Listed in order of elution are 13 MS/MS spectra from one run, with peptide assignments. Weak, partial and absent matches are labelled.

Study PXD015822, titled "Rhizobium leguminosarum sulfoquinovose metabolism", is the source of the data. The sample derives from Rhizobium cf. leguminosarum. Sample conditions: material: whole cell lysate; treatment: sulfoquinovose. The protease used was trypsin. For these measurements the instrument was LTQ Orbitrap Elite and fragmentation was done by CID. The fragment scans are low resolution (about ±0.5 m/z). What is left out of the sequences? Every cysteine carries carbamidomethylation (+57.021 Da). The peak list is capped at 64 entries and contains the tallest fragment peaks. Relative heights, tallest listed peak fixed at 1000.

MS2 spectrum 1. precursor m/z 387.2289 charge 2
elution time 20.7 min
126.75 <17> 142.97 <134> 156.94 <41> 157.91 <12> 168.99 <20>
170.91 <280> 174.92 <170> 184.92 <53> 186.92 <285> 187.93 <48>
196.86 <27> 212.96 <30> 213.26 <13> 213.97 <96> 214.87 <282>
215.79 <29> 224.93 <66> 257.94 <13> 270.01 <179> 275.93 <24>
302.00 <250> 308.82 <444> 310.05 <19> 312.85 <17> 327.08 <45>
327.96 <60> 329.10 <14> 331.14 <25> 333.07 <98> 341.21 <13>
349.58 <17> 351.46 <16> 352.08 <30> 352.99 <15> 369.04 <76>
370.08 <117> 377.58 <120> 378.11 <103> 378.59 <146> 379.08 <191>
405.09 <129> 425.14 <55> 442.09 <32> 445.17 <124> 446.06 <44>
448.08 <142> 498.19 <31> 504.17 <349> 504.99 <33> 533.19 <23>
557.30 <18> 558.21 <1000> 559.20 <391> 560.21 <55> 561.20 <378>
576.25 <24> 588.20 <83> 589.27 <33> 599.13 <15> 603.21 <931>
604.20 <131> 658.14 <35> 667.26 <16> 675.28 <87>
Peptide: AVVVETR (high, 85%)
Monoisotopic mass: 772.4443 Da
Observed mass: 772.443 Da
Peak assignments: y5 = 603.21; y4 = 504.17; b2 = 170.91; y5^2 = 302.00; b3 = 270.01; y1 = 174.92; a2 = 142.97; y5 iso1 = 604.20; y3 = 405.09; precursor-18^2 = 378.11; b4 = 369.04; y1-18 = 156.94; y4 iso1 = 504.99; b5 = 498.19; y2 = 275.93

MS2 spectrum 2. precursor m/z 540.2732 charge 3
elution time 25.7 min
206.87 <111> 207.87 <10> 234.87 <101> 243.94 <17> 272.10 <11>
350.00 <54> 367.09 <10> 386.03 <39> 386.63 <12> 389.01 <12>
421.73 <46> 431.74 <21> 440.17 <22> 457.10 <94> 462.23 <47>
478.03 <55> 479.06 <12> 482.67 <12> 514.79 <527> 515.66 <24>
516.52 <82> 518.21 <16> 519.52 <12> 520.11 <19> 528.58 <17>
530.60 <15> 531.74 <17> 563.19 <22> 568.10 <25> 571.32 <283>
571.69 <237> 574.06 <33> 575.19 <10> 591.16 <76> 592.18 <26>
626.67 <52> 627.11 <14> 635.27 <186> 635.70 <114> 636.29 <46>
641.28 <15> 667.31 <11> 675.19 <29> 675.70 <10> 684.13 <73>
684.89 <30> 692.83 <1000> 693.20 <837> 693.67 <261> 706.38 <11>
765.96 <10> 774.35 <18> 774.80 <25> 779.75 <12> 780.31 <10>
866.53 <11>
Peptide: no peptide assigned
Observed mass: 1617.798 Da

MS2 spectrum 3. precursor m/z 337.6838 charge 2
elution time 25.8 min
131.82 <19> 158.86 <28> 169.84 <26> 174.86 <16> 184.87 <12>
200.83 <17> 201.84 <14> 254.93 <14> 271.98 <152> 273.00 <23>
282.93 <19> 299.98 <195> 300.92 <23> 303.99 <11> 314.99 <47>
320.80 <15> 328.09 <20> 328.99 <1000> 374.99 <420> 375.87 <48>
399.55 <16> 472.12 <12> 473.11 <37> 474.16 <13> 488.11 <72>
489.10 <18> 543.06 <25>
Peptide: unassigned
Observed mass: 673.353 Da

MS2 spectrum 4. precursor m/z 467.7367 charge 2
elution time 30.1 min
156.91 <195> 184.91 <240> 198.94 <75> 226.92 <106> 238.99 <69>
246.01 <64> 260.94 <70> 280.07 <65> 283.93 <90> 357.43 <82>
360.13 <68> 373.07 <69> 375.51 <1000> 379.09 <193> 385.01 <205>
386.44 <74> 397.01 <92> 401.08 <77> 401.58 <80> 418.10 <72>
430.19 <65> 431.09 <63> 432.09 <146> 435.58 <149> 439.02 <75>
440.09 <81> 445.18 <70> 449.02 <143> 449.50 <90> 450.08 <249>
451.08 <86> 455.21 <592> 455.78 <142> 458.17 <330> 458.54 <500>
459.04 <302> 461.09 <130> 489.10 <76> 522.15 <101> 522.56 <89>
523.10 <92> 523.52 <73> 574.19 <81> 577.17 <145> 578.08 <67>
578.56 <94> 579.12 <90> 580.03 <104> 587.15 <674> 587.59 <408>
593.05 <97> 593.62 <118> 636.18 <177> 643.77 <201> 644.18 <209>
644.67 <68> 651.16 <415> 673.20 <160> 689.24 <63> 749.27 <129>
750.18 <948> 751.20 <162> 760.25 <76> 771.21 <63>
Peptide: AIVEM[+15.9949]EAR (high, 90%)
Monoisotopic mass: 933.4590 Da
Observed mass: 933.459 Da
Peak assignments: y6^2 = 375.51; y6 = 750.18; precursor-18^2 = 458.54; y5 = 651.16; b2 = 184.91; a2 or y1-18 = 156.91; y6 iso1 = 751.20; y7^2 = 432.09; y4 = 522.15; b3 = 283.93; b7 = 760.25; y2 = 246.01; b6 = 689.24

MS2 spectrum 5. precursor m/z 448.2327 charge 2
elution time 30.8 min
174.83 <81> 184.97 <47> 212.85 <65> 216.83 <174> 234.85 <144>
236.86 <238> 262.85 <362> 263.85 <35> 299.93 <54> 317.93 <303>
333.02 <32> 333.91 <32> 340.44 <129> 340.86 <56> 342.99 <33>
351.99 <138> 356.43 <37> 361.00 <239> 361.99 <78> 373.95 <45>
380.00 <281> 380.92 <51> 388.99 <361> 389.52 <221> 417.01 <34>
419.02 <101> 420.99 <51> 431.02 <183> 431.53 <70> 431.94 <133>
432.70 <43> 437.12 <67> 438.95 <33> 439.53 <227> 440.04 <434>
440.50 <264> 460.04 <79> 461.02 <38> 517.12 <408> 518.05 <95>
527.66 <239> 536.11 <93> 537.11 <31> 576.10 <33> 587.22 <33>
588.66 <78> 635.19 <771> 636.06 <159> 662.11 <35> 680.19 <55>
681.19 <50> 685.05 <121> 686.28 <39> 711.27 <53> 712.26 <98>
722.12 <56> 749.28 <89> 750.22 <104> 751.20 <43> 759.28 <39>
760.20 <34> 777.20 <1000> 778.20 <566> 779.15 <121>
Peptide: unidentified
Observed mass: 894.451 Da

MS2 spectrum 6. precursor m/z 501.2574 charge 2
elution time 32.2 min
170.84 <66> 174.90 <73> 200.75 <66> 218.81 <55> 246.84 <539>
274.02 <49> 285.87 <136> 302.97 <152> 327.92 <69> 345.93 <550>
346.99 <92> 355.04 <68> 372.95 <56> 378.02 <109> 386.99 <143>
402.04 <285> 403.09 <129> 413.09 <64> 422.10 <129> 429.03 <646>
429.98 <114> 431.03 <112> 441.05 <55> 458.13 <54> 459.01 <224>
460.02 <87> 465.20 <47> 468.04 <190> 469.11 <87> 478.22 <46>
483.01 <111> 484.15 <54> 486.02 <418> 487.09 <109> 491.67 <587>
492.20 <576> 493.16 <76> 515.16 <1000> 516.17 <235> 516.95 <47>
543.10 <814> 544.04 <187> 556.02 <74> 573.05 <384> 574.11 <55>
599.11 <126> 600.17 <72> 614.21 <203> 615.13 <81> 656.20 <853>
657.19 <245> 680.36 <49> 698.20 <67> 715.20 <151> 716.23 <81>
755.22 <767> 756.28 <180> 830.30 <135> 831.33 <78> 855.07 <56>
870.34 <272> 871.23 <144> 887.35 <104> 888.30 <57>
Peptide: MDVLNPNAK (high, 90%)
Monoisotopic mass: 1000.5012 Da
Observed mass: 1000.500 Da
Peak assignments: y6 = 656.20; y5 = 543.10; y7 = 755.22; y4 = 429.03; precursor-18^2 = 492.20; b3 = 345.93; b2 = 246.84; b5 = 573.05; y8 = 870.34; y6 iso1 = 657.19; b4 = 459.01; y5 iso1 = 544.04; y7 iso1 = 756.28; y8 iso1 = 871.23; y4 iso1 = 429.98; y7^2 = 378.02; b4 iso1 = 460.02; b5-17 = 556.02; b3-18 = 327.92; b8 = 855.07; a2 = 218.81; b4-18 = 441.05; b5 iso1 = 574.11

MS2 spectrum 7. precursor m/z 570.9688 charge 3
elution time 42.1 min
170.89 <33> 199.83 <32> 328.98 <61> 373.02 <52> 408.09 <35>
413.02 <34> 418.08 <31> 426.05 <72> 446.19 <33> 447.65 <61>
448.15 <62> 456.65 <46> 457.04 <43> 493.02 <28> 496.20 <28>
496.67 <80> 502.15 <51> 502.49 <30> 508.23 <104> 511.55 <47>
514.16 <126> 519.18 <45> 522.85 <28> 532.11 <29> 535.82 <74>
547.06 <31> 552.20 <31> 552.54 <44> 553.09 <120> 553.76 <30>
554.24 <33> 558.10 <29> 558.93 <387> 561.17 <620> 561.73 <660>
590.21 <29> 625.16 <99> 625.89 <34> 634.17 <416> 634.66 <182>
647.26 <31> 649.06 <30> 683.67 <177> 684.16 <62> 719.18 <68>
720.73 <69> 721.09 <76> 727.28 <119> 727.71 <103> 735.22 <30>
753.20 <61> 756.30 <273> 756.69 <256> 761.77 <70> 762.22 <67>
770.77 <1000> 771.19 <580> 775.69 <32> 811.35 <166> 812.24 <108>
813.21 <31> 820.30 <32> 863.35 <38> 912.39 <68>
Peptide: GISSVETPDEHTVVIK (low, 45%)
Observed mass: 1709.885 Da
Peak assignments: y14^2 = 770.77; y11^2 = 634.17; y12^2 = 683.67; y13^2 = 727.28; b10^2 = 508.23

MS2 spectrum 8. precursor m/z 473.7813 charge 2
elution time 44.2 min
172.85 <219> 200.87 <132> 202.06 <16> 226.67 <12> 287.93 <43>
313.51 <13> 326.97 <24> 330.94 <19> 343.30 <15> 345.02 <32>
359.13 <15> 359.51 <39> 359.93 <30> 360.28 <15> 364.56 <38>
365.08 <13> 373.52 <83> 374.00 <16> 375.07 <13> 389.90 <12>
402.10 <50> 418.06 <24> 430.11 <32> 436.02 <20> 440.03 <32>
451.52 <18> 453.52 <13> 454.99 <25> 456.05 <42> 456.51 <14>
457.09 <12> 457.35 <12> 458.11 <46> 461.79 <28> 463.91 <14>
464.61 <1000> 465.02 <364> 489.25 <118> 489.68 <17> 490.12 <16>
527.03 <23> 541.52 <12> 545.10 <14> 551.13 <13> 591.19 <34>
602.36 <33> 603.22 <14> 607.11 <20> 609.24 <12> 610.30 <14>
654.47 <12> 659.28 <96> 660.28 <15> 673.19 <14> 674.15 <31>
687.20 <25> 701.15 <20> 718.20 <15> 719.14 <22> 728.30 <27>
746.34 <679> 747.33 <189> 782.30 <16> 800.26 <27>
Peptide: ATTALATGLK (moderate, 75%)
Observed mass: 945.548 Da
Peak assignments: precursor-18^2 = 464.61; b2 = 172.85; y5 = 489.25; a8 = 659.28; b5 = 458.11; b5-18 = 440.03; a5 = 430.11; b4 = 345.02; b9 = 800.26; b8 = 687.20; y4 = 418.06; b4-18 = 326.97

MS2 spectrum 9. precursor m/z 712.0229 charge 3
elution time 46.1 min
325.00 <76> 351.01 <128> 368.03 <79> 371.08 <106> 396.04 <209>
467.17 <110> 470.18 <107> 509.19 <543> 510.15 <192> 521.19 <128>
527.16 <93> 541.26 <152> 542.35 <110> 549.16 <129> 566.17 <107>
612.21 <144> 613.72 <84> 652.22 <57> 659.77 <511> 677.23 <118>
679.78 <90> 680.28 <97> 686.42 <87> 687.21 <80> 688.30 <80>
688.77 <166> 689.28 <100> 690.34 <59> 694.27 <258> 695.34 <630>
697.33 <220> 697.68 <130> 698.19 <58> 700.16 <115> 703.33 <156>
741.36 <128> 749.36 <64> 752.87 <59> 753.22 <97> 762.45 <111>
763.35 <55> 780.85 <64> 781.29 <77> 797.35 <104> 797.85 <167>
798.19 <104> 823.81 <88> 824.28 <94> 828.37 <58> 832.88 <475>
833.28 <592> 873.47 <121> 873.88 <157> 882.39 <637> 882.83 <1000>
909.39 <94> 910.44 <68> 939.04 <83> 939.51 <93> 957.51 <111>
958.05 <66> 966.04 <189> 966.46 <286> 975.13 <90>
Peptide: unassigned
Observed mass: 2133.047 Da

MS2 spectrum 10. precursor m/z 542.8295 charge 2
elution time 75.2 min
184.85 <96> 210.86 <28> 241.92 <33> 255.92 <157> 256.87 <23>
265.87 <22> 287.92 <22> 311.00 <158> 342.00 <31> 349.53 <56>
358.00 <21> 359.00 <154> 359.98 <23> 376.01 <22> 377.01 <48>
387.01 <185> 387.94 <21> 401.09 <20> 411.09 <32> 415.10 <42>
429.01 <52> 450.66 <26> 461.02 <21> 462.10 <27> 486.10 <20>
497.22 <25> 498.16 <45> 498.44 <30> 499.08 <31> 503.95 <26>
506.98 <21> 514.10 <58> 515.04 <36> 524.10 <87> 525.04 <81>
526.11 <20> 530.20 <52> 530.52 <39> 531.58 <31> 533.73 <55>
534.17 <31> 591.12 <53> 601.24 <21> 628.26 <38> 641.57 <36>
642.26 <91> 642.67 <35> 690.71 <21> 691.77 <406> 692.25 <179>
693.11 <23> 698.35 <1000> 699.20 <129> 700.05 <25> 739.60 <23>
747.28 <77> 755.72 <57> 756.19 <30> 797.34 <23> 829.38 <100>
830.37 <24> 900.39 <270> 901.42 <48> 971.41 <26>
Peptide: LAAMPSLILR (very high, 98%)
Monoisotopic mass: 1083.6474 Da
Observed mass: 1083.644 Da
Peak assignments: y6 = 698.35; y8 = 900.39; b4 = 387.01; b3 = 255.92; a4 = 359.00; y6 iso1 = 699.20; y7 = 829.38; b2 = 184.85; y4 = 514.10; y8 iso1 = 901.42; y9 = 971.41; y4-17 = 497.22; y7 iso1 = 830.37; b8 = 797.34; y2 = 287.92; b4 iso1 = 387.94; y5 = 601.24; y3 = 401.09

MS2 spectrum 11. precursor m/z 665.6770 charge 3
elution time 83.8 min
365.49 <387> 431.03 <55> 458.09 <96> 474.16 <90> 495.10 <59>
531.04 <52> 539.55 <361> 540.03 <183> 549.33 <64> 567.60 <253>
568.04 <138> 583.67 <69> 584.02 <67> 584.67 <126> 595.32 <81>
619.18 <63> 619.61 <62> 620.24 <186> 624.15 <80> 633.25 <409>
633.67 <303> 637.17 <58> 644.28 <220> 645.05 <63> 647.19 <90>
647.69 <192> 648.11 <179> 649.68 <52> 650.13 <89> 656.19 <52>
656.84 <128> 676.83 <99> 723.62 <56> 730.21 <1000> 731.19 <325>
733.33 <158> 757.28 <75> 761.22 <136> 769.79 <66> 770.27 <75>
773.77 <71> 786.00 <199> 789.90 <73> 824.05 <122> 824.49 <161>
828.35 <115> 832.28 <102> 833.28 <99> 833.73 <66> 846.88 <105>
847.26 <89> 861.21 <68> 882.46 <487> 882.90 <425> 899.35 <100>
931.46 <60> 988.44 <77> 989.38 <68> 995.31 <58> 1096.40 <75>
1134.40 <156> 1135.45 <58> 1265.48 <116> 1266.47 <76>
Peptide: VMAVSHPAIDLMPFRPVD (high, 85%)
Monoisotopic mass: 1994.0118 Da
Observed mass: 1994.009 Da
Peak assignments: y6 = 730.21; b16^2 = 882.46; y16^2 = 882.90; y5 = 633.25; y6^2 = 365.49; y6 iso1 = 731.19; b12^2 = 633.67; b11^2 = 567.60; b15-18^2 = 824.49; b11 = 1134.40; b12 = 1265.48; y12-18^2 = 676.83; y15^2 = 847.26; b12-18^2 = 624.15; b12 iso1 = 1266.47; y7 = 861.21; b17^2 = 931.46; y11^2 = 637.17; b11 iso1 = 1135.45

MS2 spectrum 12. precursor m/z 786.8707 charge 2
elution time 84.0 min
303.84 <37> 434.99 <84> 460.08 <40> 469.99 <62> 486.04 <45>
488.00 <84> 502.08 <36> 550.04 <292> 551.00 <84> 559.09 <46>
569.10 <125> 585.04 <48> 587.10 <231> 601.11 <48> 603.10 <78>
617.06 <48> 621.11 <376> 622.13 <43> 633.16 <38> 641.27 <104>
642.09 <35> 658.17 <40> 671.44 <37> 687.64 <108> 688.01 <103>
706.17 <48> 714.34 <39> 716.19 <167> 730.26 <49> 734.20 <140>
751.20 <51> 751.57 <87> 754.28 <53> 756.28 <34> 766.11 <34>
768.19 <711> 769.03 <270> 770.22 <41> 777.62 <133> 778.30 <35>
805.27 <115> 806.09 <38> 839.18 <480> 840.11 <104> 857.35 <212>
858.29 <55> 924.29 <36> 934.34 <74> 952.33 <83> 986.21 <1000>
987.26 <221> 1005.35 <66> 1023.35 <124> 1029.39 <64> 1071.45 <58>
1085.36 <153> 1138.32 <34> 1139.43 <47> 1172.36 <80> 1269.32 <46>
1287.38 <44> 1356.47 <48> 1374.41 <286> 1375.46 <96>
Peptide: unidentified
Observed mass: 1571.727 Da

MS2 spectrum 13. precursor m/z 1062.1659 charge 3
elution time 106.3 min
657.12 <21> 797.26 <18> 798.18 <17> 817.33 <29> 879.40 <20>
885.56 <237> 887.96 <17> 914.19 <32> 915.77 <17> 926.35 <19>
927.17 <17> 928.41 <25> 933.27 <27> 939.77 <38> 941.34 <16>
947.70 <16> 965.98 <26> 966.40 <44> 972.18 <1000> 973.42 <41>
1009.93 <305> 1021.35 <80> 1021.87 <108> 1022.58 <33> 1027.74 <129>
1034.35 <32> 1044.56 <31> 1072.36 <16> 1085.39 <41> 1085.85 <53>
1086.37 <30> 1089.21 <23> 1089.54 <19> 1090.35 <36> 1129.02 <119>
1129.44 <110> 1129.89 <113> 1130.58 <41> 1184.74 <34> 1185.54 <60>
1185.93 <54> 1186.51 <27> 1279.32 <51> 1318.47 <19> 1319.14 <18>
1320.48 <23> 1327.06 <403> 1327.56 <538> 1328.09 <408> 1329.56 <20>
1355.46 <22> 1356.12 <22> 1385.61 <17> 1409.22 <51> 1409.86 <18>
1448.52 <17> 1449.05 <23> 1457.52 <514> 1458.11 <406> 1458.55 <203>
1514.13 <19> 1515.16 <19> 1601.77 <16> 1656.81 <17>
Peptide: SALPYPWLSGAPDLDHDFLYESYATEAR (low, 55%); alternatively SALPYPWLSGAPDLDHDFLYETYASEAR (low, 40%)
The evidence is split between these peptides.
Observed mass: 3183.476 Da
Peak assignments, assuming the first: y23^2 = 1327.56; y25^2 = 1457.52; y26^3 = 1009.93; y23^3 = 885.56; y20^2 = 1129.02; y17^2 = 1021.87; y19^2 = 1085.39; a10 = 1044.56; b8 = 928.41